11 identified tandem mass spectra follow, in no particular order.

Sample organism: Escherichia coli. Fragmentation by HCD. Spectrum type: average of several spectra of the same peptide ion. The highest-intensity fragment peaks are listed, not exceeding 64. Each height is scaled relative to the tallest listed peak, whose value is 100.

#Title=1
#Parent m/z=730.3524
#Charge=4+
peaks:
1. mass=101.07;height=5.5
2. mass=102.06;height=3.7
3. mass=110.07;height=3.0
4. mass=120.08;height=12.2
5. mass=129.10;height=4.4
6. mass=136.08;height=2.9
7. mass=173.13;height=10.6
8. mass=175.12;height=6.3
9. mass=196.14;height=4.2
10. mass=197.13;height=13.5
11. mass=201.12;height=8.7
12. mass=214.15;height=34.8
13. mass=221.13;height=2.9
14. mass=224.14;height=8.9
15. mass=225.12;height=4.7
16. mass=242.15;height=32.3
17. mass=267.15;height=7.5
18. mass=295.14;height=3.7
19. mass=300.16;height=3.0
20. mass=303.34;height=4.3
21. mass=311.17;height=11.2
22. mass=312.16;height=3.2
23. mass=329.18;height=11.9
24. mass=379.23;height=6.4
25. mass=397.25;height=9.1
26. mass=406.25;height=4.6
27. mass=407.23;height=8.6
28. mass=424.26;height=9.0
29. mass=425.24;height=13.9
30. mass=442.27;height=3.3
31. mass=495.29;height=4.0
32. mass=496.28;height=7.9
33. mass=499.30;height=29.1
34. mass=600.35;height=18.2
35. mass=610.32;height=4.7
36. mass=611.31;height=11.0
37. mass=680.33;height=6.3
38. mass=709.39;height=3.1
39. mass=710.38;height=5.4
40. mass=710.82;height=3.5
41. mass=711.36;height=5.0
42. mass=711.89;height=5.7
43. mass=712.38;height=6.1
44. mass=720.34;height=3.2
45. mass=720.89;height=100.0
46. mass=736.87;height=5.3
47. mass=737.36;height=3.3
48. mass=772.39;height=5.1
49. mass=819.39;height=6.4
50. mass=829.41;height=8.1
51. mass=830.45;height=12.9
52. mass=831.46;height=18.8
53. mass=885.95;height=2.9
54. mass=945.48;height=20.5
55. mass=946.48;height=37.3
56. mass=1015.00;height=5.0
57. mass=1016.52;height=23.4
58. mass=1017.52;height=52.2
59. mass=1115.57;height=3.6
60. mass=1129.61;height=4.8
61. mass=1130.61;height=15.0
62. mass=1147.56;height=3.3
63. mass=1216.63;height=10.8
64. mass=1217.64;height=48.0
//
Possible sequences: {"FFTFM(ox)SIEEINALEEEDKNSGKAPR": "90%"}
Theoretical neutral mass: 2917.3804 Da
Matched intensity: 10%
Fragment annotation:
175.12  y(1) +R
680.33  y(12)^2
736.87  y(13)^2 +L
772.39  y(14)^2 +A
829.41  y(15)^2 +N
885.95  y(16)^2 +I
1015.00  y(18)^2 +EE
295.14  b(2) +FF
712.38  y(7)-NH3
267.15  a(2)
102.06  Imm-E
120.08  Imm-F
737.36  y(13)^2 M+1

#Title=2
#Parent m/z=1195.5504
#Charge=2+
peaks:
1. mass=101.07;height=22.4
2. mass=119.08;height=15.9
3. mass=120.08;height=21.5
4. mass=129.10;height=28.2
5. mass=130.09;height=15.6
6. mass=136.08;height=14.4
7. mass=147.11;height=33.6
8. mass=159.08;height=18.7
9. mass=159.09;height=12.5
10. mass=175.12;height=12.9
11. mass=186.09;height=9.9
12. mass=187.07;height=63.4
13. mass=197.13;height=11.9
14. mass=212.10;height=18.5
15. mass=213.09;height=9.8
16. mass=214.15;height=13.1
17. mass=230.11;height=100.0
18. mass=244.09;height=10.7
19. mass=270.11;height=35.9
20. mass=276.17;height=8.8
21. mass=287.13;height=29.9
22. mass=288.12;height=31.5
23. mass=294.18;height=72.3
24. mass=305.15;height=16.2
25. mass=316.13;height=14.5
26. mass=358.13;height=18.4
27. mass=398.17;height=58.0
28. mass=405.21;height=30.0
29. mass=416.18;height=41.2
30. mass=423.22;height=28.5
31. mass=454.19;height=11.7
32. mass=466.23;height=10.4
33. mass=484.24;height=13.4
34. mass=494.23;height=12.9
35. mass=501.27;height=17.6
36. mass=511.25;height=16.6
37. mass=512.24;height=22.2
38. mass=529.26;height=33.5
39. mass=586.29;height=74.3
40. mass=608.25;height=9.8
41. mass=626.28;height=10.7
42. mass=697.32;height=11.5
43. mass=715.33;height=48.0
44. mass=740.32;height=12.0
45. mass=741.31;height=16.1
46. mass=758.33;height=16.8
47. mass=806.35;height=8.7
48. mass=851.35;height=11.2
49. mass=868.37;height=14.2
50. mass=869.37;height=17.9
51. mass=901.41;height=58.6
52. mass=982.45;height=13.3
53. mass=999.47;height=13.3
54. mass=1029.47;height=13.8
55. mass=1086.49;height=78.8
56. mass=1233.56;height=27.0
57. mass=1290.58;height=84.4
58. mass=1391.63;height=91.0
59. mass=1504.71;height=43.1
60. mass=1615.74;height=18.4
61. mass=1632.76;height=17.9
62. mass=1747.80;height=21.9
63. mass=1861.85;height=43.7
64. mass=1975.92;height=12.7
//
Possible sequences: {"GETQINDQLTGFGQWEYEFK": "99%"}
Theoretical neutral mass: 2389.0863 Da
Matched intensity: 89%
Fragment annotation:
147.11  y(1) +K
294.18  y(2) +F
423.22  y(3) +E
586.29  y(4) +Y
715.33  y(5) +E
901.41  y(6) +W
1029.47  y(7) +Q
1086.49  y(8) +G
1233.56  y(9) +F
1290.58  y(10) +G
1391.63  y(11) +T
1504.71  y(12) +L
1632.76  y(13) +Q
1747.80  y(14) +D
1861.85  y(15) +N
187.07  b(2) +GE
288.12  b(3) +T
416.18  b(4) +Q
529.26  b(5) +I
758.33  b(7) +ND
999.47  b(9) +QL
129.10  y(1)-H2O
130.09  y(1)-NH3
276.17  y(2)-H2O
405.21  y(3)-H2O
697.32  y(5)-H2O
1615.74  y(13)-NH3
270.11  b(3)-H2O
398.17  b(4)-H2O
511.25  b(5)-H2O
512.24  b(5)-NH3
626.28  b(6)-NH3
740.32  b(7)-H2O
741.31  b(7)-NH3
868.37  b(8)-H2O
869.37  b(8)-NH3
982.45  b(9)-NH3
159.08  a(2)
501.27  a(5)
186.09  internal GQ
212.10  internal TQ-H2O
230.11  internal TQ
244.09  internal DQ
316.13  internal WE
358.13  internal NDQ
101.07  Imm-Q
120.08  Imm-F
136.08  Imm-Y
159.09  Imm-W

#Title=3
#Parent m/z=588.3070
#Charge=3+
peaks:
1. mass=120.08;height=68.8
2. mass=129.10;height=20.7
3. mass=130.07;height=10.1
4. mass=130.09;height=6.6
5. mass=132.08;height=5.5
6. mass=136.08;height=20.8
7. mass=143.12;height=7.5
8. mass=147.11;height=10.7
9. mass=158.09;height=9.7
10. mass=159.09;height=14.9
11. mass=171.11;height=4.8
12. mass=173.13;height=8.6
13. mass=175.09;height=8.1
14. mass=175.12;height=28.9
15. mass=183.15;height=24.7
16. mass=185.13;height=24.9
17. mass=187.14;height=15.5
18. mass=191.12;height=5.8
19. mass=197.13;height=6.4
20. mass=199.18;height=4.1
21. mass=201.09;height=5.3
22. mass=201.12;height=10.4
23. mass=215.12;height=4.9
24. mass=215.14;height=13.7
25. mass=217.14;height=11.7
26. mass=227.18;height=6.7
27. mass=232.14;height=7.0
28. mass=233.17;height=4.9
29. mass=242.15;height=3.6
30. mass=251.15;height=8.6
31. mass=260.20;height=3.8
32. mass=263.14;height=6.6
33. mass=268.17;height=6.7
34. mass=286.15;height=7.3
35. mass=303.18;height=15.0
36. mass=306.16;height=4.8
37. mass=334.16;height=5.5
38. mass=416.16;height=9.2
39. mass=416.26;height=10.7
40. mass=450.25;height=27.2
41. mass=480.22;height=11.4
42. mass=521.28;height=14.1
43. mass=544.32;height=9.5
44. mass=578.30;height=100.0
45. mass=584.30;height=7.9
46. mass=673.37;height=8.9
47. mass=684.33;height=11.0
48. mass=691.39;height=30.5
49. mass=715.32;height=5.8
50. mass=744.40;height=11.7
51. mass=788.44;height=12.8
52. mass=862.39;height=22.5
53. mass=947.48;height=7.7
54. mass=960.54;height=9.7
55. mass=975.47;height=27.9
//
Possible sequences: {"FWLHYDLPLGAFAGR": "99%"}
Theoretical neutral mass: 1761.8991 Da
Matched intensity: 62%
Fragment annotation:
175.12  y(1) +R
232.14  y(2) +G
303.18  y(3) +A
450.25  y(4) +F
521.28  y(5) +A
578.30  y(6) +G
691.39  y(7) +L
788.44  y(8) +P
334.16  b(2) +FW
584.30  b(4) +LH
862.39  b(6) +YD
975.47  b(7) +L
158.09  y(1)-NH3
215.12  y(2)-NH3
286.15  y(3)-NH3
306.16  a(2)
947.48  a(7)
143.12  internal LG-CO
171.11  internal LG
242.15  internal LGA
251.15  internal LH
268.17  internal PLG
416.16  internal HYD
120.08  Imm-F
136.08  Imm-Y
159.09  Imm-W

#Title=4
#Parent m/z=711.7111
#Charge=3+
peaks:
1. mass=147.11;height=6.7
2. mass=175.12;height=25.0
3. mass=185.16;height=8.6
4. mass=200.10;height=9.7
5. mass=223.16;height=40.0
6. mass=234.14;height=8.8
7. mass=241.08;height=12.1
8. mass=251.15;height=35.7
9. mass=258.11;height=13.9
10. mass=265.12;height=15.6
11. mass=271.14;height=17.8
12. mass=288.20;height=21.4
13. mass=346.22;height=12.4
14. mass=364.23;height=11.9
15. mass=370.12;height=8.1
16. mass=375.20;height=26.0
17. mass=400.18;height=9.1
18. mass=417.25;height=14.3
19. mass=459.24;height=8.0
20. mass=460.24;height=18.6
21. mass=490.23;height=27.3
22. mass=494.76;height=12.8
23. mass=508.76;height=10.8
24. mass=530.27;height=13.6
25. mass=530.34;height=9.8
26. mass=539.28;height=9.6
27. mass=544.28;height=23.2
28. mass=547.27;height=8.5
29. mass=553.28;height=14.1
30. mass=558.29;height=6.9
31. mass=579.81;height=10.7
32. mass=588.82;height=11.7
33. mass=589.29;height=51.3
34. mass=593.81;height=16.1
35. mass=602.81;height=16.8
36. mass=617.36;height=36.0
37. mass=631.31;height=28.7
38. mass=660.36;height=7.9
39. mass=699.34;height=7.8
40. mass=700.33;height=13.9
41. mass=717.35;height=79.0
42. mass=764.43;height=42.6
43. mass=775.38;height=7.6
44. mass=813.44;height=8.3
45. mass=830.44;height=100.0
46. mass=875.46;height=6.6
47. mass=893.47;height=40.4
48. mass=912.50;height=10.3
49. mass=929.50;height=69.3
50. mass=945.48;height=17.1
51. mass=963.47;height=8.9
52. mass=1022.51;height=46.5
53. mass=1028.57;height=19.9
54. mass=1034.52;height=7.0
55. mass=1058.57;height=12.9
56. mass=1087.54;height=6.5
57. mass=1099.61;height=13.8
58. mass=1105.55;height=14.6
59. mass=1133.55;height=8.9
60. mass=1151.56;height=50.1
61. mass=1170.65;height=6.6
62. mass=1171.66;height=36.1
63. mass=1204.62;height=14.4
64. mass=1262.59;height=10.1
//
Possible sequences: {"EYKKGDEIAAVVLQVDAER": "99%"}
Theoretical neutral mass: 2132.1113 Da
Matched intensity: 45%
Fragment annotation:
175.12  y(1) +R
375.20  y(3) +AE
490.23  y(4) +D
589.29  y(5) +V
717.35  y(6) +Q
830.44  y(7) +L
929.50  y(8) +V
1028.57  y(9) +V
1099.61  y(10) +A
1170.65  y(11) +A
963.47  b(8)
1034.52  b(9) +A
1105.55  b(10) +A
553.28  b(10)^2
1204.62  b(11) +V
602.81  b(11)^2
699.34  y(6)-H2O
700.33  y(6)-NH3
508.76  b(9)-H2O^2
1087.54  b(10)-H2O
544.28  b(10)-H2O^2
593.81  b(11)-H2O^2
265.12  a(2)

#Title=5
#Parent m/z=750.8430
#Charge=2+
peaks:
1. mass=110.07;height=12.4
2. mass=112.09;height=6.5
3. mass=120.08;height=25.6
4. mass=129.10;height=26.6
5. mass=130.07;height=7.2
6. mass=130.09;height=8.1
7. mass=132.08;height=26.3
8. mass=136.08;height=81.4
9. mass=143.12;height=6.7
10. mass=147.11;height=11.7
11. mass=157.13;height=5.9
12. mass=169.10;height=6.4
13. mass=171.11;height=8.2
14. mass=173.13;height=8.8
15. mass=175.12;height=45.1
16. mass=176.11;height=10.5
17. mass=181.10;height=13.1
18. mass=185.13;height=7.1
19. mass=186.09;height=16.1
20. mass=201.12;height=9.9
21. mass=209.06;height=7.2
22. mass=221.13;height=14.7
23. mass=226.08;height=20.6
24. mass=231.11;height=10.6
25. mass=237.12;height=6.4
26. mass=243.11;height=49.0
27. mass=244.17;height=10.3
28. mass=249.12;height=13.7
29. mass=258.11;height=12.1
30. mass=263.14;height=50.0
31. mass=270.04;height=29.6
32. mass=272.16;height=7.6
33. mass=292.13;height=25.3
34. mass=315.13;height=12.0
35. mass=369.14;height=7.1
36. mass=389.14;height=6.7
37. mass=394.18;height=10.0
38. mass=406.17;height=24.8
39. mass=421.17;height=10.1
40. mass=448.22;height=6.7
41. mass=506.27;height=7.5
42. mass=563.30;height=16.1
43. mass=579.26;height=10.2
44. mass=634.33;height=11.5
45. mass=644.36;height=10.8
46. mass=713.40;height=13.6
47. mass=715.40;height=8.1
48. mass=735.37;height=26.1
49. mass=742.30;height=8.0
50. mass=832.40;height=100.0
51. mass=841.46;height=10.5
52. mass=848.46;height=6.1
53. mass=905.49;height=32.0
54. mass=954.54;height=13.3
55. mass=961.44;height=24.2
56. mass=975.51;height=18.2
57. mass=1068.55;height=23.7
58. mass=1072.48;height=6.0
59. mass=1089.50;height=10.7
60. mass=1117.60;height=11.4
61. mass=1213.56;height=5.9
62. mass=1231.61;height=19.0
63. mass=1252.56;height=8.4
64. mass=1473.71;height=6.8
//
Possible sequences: {"FTYQEPGVMSADR": "99%"}
Theoretical neutral mass: 1499.6715 Da
Matched intensity: 35%
Fragment annotation:
175.12  y(1) +R
448.22  y(4) +SAD
579.26  y(5) +M
832.40  y(8) +PGV
961.44  y(9) +E
1089.50  y(10) +Q
1252.56  y(11) +Y
249.12  b(2) +FT
1072.48  y(10)-NH3
231.11  b(2)-H2O
394.18  b(3)-H2O
221.13  a(2)
421.17  internal YQE
112.09  Imm-R-NH3
120.08  Imm-F
136.08  Imm-Y

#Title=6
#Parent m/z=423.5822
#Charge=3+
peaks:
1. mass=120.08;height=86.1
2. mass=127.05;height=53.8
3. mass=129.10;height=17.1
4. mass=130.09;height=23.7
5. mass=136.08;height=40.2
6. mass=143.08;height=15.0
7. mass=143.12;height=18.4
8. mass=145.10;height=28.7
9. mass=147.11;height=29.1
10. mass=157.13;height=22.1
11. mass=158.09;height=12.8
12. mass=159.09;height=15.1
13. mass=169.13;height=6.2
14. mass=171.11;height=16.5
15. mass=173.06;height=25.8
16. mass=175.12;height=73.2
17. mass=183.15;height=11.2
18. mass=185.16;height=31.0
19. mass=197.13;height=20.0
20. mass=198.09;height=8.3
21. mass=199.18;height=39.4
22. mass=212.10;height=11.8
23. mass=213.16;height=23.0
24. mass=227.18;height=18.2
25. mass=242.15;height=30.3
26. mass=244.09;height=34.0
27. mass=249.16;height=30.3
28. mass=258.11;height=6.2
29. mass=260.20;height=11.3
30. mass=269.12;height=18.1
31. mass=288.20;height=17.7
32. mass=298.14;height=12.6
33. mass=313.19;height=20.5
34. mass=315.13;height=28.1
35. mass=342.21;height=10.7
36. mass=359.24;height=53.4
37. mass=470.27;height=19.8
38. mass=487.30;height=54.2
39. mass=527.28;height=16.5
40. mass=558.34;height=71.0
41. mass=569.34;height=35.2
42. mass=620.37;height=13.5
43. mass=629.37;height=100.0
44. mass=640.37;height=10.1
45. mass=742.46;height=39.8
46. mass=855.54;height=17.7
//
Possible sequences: {"GDAAVLLAAQAIR": "99%"}
Theoretical neutral mass: 1267.7248 Da
Matched intensity: 62%
Fragment annotation:
175.12  y(1) +R
288.20  y(2) +I
359.24  y(3) +A
487.30  y(4) +Q
558.34  y(5) +A
629.37  y(6) +A
742.46  y(7) +L
855.54  y(8) +L
173.06  b(2) +GD
244.09  b(3) +A
315.13  b(4) +A
527.28  b(6) +VL
640.37  b(7) +L
158.09  y(1)-NH3
342.21  y(3)-NH3
470.27  y(4)-NH3
143.08  internal AA
143.12  internal AV-CO
171.11  internal AV
185.16  internal VL-CO
199.18  internal LL-CO
213.16  internal VL
227.18  internal LL
242.15  internal AAV
258.11  internal DAA
313.19  internal QAI

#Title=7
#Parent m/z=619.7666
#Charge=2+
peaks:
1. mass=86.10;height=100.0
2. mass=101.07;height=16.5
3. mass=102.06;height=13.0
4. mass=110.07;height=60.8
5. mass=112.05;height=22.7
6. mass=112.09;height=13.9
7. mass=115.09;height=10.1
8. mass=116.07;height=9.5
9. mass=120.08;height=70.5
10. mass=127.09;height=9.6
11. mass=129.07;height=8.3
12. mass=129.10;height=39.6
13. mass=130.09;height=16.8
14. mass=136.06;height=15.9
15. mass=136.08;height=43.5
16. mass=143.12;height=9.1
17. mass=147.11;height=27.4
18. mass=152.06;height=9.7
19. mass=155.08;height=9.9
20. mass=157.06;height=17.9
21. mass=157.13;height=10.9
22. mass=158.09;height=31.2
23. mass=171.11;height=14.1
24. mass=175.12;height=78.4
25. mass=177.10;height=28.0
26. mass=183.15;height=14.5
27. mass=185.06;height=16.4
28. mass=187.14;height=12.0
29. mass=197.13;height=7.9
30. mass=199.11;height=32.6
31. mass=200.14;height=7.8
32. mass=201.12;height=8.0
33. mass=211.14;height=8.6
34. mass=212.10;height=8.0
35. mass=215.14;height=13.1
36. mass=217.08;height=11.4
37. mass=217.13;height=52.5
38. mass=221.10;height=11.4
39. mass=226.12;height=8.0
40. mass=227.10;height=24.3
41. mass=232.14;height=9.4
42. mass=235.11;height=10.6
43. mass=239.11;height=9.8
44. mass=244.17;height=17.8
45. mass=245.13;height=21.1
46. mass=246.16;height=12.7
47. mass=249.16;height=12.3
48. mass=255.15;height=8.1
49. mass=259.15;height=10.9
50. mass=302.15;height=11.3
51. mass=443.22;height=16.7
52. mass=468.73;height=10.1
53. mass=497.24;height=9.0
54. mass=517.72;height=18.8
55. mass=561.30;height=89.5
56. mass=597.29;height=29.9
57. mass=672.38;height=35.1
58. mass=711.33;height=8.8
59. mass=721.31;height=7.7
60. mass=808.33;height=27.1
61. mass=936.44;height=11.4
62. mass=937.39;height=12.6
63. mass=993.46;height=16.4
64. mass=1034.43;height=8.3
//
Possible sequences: {"GFPESYDMHR": "99%"}
Theoretical neutral mass: 1237.5186 Da
Matched intensity: 33%
Fragment annotation:
175.12  y(1) +R
443.22  y(3) +MH
721.31  y(5) +YD
808.33  y(6) +S
937.39  y(7) +E
1034.43  y(8) +P
517.72  y(8)^2
302.15  b(3) +GFP
158.09  y(1)-NH3
177.10  a(2)
102.06  Imm-E
110.07  Imm-H
112.09  Imm-R-NH3
120.08  Imm-F
136.08  Imm-Y

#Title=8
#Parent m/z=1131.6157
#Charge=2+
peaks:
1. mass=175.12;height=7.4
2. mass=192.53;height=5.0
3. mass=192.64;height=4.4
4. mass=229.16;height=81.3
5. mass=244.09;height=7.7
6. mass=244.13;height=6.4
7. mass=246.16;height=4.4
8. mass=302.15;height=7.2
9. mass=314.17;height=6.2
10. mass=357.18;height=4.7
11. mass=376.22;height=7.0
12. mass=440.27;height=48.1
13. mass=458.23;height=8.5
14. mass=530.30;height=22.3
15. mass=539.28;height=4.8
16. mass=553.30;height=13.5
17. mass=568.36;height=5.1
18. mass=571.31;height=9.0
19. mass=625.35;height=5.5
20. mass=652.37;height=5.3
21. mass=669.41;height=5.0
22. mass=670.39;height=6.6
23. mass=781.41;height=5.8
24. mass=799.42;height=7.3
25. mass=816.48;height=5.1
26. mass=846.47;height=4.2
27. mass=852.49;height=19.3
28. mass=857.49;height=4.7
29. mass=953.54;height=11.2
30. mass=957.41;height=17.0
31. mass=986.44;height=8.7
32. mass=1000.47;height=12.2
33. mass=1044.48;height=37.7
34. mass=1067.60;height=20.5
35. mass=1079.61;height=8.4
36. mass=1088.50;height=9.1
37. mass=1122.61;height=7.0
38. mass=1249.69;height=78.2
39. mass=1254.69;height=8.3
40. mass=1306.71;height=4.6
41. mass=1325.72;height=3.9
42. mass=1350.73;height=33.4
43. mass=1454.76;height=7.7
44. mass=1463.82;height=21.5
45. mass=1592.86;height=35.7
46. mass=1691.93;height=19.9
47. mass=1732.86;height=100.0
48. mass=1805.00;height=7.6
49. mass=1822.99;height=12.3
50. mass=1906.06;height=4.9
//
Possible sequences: {"GDALTLVELTPAQHFTKPPAR": "99%"}
Theoretical neutral mass: 2261.2168 Da
Matched intensity: 48%
Fragment annotation:
175.12  y(1) +R
246.16  y(2) +A
440.27  y(4) +PP
568.36  y(5) +K
669.41  y(6) +T
816.48  y(7) +F
953.54  y(8) +H
1249.69  y(11) +PAQ
625.35  y(11)^2
1350.73  y(12) +T
1463.82  y(13) +L
1592.86  y(14) +E
1691.93  y(15) +V
846.47  y(15)^2
1906.06  y(17) +TL
244.09  b(3) +GDA
357.18  b(4) +L
458.23  b(5) +T
571.31  b(6) +L
670.39  b(7) +V
799.42  b(8) +E
1822.99  b(17)
553.30  b(6)-H2O
652.37  b(7)-H2O
781.41  b(8)-H2O
1122.61  p-H2O^2

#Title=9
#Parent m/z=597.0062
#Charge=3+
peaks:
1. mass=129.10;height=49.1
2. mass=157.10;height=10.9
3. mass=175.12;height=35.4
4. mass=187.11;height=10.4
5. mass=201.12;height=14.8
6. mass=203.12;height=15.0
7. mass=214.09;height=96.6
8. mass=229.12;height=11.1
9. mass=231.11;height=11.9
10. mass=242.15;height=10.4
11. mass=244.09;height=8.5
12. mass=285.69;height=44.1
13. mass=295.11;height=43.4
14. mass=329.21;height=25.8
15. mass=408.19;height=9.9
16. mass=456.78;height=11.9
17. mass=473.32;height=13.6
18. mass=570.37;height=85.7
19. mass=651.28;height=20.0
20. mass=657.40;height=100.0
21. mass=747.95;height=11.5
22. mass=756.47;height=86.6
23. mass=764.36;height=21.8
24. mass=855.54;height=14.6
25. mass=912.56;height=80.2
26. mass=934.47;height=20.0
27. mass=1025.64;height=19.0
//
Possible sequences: {"FM(ox)LQDLLGVVSPGLKR": "99%"}
Theoretical neutral mass: 1787.9968 Da
Matched intensity: 87%
Fragment annotation:
175.12  y(1) +R
473.32  y(4) +GLK
570.37  y(5) +P
285.69  y(5)^2
657.40  y(6) +S
329.21  y(6)^2
756.47  y(7) +V
855.54  y(8) +V
912.56  y(9) +G
456.78  y(9)^2
1025.64  y(10) +L
747.95  y(14)^2
295.11  b(2) +FM(ox)
408.19  b(3) +L
651.28  b(5) +QD
764.36  b(6) +L
934.47  b(8) +LG
231.11  b(2)-CH4SO
129.10  internal GV-CO
157.10  internal GV
187.11  internal VS
201.12  internal DL-CO
229.12  internal DL
242.15  internal LQ
244.09  internal QD

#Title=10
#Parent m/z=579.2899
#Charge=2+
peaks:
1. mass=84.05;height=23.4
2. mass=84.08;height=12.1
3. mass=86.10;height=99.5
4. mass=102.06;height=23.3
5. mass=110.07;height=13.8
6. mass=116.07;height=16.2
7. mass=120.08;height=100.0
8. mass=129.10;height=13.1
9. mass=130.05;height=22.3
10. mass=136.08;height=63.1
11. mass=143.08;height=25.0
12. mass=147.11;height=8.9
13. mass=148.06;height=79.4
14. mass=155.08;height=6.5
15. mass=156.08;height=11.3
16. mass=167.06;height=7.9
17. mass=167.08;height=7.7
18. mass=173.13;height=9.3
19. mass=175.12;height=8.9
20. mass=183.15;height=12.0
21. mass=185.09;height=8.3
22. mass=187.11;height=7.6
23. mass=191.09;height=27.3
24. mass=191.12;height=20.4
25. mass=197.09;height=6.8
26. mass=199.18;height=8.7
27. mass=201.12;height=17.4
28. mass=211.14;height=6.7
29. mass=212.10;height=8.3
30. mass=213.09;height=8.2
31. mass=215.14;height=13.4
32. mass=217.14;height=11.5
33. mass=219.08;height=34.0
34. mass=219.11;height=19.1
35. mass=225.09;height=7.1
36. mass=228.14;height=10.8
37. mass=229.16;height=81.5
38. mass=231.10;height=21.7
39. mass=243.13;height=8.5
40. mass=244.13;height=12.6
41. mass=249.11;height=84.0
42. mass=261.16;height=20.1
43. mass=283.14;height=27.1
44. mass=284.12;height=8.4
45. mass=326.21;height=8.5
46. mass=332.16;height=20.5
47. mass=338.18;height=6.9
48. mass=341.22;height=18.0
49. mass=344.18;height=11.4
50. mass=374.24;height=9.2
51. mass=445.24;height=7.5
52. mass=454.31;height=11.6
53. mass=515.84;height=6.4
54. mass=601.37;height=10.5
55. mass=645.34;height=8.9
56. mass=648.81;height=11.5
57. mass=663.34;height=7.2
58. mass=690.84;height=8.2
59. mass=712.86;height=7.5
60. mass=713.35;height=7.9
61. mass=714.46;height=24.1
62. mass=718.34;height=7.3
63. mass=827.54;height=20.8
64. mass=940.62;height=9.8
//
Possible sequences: {"FAFTTLEVTE": "90%"}
Theoretical neutral mass: 1156.5652 Da
Matched intensity: 41%
Fragment annotation:
148.06  y(1) +E
249.11  y(2) +T
219.11  b(2) +FA
130.05  y(1)-H2O
231.10  y(2)-H2O
663.34  b(6)-H2O
191.12  a(2)
338.18  a(3)
344.18  internal TLE
84.05  Imm-E-H2O
86.10  Imm-L/I
102.06  Imm-E
120.08  Imm-F

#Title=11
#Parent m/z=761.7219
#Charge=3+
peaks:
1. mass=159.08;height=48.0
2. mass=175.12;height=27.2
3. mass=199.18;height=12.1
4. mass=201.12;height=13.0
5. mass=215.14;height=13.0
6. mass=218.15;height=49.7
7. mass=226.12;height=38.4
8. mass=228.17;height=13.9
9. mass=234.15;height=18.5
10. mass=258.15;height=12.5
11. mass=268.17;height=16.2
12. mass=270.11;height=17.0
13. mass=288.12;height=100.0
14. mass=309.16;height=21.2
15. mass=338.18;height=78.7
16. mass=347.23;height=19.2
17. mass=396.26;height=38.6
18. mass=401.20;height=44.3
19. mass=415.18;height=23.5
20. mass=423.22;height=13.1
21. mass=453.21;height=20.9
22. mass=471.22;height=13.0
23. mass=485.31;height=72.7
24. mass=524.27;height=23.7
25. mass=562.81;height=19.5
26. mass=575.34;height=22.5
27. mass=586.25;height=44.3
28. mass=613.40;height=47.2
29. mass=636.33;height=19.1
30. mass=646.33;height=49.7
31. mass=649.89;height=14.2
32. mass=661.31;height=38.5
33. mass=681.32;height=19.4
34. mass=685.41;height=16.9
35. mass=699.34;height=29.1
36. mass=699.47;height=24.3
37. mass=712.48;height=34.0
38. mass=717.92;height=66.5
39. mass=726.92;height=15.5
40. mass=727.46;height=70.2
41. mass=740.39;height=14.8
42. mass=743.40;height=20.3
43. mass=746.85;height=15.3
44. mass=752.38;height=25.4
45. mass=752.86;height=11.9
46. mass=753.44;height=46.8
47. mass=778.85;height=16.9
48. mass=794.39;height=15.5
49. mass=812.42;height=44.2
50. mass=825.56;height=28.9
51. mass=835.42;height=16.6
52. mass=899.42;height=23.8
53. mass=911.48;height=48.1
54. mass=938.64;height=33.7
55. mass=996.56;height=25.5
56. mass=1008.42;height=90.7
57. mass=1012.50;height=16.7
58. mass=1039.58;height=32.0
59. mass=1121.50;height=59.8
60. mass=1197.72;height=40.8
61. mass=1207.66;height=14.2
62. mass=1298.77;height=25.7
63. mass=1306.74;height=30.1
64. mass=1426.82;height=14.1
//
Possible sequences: {"FKRPVVPGDQM(ox)IM(ox)EVTFEK": "90%"}
Theoretical neutral mass: 2282.1439 Da
Matched intensity: 18%
Fragment annotation:
423.22  y(3) +FEK
524.27  y(4) +T
752.38  y(6) +EV
899.42  y(7) +M(ox)
1012.50  y(8) +I
778.85  y(13)^2
727.46  b(6)
996.56  b(9) +PGD
562.81  b(10)^2 +Q
636.33  b(11)^2 +M(ox)
258.15  y(2)-H2O
835.42  y(7)-CH4SO
746.85  y(13)-CH4SO^2
1207.66  b(11)-CH4SO
699.47  a(6)
740.39  p-CH4SO^3